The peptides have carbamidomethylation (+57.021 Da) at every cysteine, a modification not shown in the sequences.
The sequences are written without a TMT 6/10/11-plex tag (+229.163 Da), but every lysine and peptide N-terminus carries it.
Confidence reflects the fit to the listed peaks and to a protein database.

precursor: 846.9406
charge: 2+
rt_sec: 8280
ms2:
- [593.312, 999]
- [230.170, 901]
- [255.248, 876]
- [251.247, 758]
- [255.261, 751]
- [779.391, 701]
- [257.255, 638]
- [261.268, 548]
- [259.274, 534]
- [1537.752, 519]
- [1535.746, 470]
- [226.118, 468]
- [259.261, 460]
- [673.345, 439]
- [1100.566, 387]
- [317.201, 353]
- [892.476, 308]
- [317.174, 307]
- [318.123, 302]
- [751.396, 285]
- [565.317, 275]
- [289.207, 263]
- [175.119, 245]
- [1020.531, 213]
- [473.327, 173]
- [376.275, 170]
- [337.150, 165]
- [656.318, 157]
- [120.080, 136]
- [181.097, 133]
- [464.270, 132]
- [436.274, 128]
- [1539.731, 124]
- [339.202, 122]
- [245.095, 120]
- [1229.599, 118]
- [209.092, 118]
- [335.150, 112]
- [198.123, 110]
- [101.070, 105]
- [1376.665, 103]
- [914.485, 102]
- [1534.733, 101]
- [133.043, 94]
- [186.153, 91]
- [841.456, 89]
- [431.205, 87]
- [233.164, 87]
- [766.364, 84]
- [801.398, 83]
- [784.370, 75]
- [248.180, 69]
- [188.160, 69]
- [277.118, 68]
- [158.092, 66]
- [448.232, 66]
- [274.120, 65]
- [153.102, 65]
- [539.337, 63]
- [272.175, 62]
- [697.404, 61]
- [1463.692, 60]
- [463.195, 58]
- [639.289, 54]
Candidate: SFEWIQPQICR (confidence 0.99)
Chemical formula: C74[13C]4H118N19[15N]O20S; Calculated monoisotopic mass: 1691.8657 Da; Share of listed intensity explained: 47%; Source protein: MRH domain-containing protein (MGAL_10B020092, A0A8B6GV17); Taxon: Mytilus galloprovincialis; Order not shown by the fragments: P7-Q8
Matched peaks:
175.119  y1+
335.150  y2+
448.232  y3+
673.345  y5+
801.398  y6+
914.485  y7+
1100.566  y8+
1229.599  y9+
1376.665  y10+
317.201  b1+
464.270  b2+
593.312  b3+
779.391  b4+
892.476  b5+
1020.531  b6+
158.092  y1-NH3+
318.123  y2-NH3+
431.205  y3-NH3+
656.318  y5-NH3+
784.370  y6-NH3+
289.207  a1+
436.274  a2+
565.317  a3+
751.396  a4+
339.202  int(IQP)
463.195  int(FEW)
101.070  immonium Q
120.080  immonium F
133.043  immonium C(cam)
230.170  intact tag

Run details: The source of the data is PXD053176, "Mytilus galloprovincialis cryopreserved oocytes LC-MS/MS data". This one is from Mytilus galloprovincialis. Sample details: material: oocytes; multiplexed conditions: seawater control, DMSO 1.5 M, ethylene glycol 1.5 M, each cryoprotectant with flash freezing or monitored slow freezing; fraction: 7. The peptides come from proteins digested with trypsin. Acquisition was done on LTQ Orbitrap Elite.